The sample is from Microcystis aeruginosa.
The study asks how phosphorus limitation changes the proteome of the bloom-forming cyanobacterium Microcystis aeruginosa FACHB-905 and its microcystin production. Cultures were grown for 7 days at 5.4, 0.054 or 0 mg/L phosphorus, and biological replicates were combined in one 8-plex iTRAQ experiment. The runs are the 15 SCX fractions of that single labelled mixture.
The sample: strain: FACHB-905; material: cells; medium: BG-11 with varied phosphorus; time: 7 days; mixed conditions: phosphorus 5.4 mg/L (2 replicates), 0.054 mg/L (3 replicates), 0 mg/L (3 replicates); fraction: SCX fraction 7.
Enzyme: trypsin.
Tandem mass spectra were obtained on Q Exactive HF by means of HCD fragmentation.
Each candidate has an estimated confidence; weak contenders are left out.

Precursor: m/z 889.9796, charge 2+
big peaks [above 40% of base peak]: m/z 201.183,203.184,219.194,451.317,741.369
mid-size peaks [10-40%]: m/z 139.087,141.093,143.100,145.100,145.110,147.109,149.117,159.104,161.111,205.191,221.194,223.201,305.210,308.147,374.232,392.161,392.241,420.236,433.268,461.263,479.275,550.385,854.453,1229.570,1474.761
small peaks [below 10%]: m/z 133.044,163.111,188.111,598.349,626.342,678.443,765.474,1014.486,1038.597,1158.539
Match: [iTRAQ8plex]-SSFDLC[Carbamidomethyl]SGAVK[iTRAQ8plex] - 99%
Molecular formula: C63[13C]14H127N19[15N]2O24S | Calculated mass: 1777.9494 Da | Mass error: -2.7 ppm | Intensity explained: 39% | Backbone bonds with an ion: 10 of 10 | Protein match: Rieske domain-containing protein (MAE_28090, B0JJI9) | Location: 68-78 | Protein's organism: Microcystis aeruginosa | Neutral mass: 1777.945 Da | Stretches of unproven order: none
Fragment assignments: {"741.369": "b4", "451.317": "y1", "392.241": "b1", "374.232": "y5-18(2+)", "854.453": "b5", "305.210": "tag ion", "1229.570": "b9", "550.385": "y2", "461.263": "b2-18", "479.275": "b2", "598.349": "a3", "626.342": "b3", "765.474": "y5", "678.443": "y4", "1038.597": "y7", "1158.539": "b8", "1014.486": "b6", "133.044": "C(cam) immonium"}